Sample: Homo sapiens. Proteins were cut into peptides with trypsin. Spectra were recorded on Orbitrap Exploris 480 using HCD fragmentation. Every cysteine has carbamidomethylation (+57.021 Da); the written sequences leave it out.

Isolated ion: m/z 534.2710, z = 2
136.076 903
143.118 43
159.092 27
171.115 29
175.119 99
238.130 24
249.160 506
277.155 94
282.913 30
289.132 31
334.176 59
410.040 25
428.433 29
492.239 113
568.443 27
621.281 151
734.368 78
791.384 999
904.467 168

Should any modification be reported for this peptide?
The answer is no.

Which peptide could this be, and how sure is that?
YLGIEWMR
ID confidence: almost certain, 99%

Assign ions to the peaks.
ion	m/z
y6	791.384
immonium Y	136.076
a2	249.160
y7	904.467
y4	621.281
y3	492.239
y1	175.119
b2	277.155
y5	734.368
b3	334.176
y2-NH3	289.132
immonium W	159.092

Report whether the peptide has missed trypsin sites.
Missed cleavages: none.